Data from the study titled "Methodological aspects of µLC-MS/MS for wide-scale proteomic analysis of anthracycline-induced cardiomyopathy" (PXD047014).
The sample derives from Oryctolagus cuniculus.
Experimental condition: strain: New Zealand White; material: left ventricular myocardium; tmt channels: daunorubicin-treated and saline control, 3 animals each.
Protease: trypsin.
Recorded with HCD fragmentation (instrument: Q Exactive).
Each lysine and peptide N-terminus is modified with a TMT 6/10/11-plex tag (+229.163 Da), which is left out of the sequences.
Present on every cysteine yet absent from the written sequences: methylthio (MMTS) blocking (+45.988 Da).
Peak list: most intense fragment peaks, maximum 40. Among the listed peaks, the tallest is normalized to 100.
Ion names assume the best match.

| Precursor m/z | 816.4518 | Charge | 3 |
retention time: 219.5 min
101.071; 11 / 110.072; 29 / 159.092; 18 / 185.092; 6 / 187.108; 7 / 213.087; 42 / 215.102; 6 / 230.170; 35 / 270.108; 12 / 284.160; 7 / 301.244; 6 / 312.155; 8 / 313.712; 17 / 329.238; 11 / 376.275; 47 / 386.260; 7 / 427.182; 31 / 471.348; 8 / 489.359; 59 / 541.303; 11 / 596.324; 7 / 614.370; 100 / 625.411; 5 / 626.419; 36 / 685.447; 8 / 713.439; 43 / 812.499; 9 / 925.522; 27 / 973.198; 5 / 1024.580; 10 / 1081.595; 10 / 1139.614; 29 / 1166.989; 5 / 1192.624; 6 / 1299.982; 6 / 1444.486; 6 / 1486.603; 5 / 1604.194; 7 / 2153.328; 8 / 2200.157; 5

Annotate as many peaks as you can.
Imm-Q = 101.071; Imm-H = 110.072; Imm-W = 159.092; int PD-CO = 185.092; int DV-CO = 187.108; int PD = 213.087; int DV = 215.102; cleaved tag = 230.170; int GPD = 270.108; a1 = 301.244; int DVP = 312.155; y3 2+ = 313.712; b1 = 329.238; y1 = 376.275; b2 = 386.260; int DVPD = 427.182; a3 = 471.348; y2 = 489.359; y7 2+ = 541.303; y8-H2O 2+ = 596.324; b4 = 614.370; y3 = 626.419; a5 = 685.447; b5 = 713.439; y4 = 812.499; b7 = 925.522; b8 = 1024.580; y7 = 1081.595; b9 = 1139.614; y8-NH3 = 1192.624

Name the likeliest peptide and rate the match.
VGIDVPDVDVQGPDWHLK (confidence 99%)

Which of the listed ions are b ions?
b1, b2, b4, b5, b7, b8 and b9.